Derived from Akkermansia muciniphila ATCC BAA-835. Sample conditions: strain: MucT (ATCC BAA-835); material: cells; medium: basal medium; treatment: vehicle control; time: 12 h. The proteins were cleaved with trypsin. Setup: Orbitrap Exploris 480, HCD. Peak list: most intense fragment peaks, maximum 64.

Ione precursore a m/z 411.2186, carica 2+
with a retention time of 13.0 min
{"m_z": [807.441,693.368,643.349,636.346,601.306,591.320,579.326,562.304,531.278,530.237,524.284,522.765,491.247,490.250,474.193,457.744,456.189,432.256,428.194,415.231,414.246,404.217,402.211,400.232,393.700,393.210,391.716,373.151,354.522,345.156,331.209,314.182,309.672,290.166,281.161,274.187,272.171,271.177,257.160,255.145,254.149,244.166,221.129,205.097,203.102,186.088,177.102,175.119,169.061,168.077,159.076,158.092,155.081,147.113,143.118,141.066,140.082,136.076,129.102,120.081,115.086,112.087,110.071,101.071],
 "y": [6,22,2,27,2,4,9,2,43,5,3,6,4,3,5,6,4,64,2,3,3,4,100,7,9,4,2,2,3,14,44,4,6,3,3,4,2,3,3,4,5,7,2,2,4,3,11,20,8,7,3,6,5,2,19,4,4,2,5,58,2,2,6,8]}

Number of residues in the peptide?
Residue count: 8.

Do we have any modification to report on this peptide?
None.

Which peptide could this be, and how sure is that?
QGGFTGVR
Conf.: 0.99
Other contenders: none found

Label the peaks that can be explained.
* 101.071 = a1
* 112.087 = imm. R-NH3
* 120.081 = imm. F
* 141.066 = int(TG-H2O)
* 158.092 = a2
* 159.076 = int(TG)
* 168.077 = b2-H2O
* 169.061 = b2-NH3
* 175.119 = y1
* 177.102 = int(GF-CO)
* 186.088 = b2
* 205.097 = int(GF)
* 257.160 = y2-NH3
* 274.187 = y2
* 281.161 = y5-H2O^2+
* 290.166 = y5^2+
* 309.672 = y6-H2O^2+
* 314.182 = y3-NH3
* 331.209 = y3
* 373.151 = b4-NH3
* 402.211 = prec-H2O^2+
* 414.246 = y4-H2O
* 415.231 = y4-NH3
* 432.256 = y4
* 474.193 = b5-NH3
* 530.237 = b6-H2O
* 562.304 = y5-NH3
* 579.326 = y5
* 636.346 = y6
* 693.368 = y7

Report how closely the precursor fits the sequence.
The calculated value is m/z 411.2169, and the resulting error is +4.3 ppm.

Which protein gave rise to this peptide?
LL-diaminopimelate aminotransferase (Amuc_1185, B2URC5), residues 370 to 377.